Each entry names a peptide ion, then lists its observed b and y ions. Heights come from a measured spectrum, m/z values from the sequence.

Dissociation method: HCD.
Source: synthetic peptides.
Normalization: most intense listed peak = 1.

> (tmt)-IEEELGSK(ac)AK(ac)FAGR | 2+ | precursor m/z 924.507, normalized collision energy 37
```text
- 175.119 (0.57) = y1+
- 232.140 (0.12) = y2+
- 303.178 (0.20) = y3+
- 343.254 (1.00) = b1+
- 450.246 (0.27) = y4+
- 472.297 (0.99) = b2+
- 601.339 (0.64) = b3+
- 620.352 (0.20) = y5+
- 691.389 (0.28) = y6+
- 730.382 (1.00) = b4+
- 843.466 (0.60) = b5+
- 861.494 (0.14) = y7+
- 900.488 (0.50) = b6+
- 948.526 (0.18) = y8+
- 987.520 (0.39) = b7+
- 1005.548 (0.83) = y9+
- 1118.632 (0.63) = y10+
- 1157.625 (0.26) = b8+
- 1228.662 (0.45) = b9+
- 1247.674 (0.49) = y11+
- 1376.717 (0.48) = y12+
- 1398.768 (0.12) = b10+
- 1505.759 (0.53) = y13+
```

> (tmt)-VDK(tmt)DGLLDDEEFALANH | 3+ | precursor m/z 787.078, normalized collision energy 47
```text
- 156.077 (1.00) = y1+
- 270.120 (0.14) = y2+
- 329.239 (0.16) = b1+
- 341.157 (0.05) = y3+
- 401.265 (0.06) = b3++
- 444.266 (0.35) = b2+
- 458.779 (0.78) = b4++
- 487.290 (0.15) = b5++
- 543.832 (0.14) = b6++
- 600.374 (0.07) = b7++
- 657.887 (0.14) = b8++
- 715.401 (0.28) = b9++
- 779.922 (0.10) = b10++
- 801.523 (0.01) = b3+
- 844.443 (0.04) = b11++
- 916.550 (0.05) = b4+
- 973.572 (0.02) = b5+
```

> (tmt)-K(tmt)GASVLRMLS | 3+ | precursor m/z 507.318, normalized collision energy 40
```text
- 106.050 (0.07) = y1+
- 219.134 (0.08) = y2+
- 294.218 (0.10) = b1++
- 322.728 (0.08) = b2++
- 358.247 (0.11) = b3++
- 401.763 (0.47) = b4++
- 451.297 (1.00) = b5++
- 506.276 (0.03) = y4+
- 507.839 (0.69) = b6++
- 585.890 (0.01) = b7++
- 619.360 (0.07) = y5+
- 651.410 (0.04) = b8++
- 718.428 (0.06) = y6+
- 802.519 (0.03) = b4+
- 805.460 (0.11) = y7+
- 876.497 (0.03) = y8+
- 901.587 (0.03) = b5+
- 933.519 (0.14) = y9+
```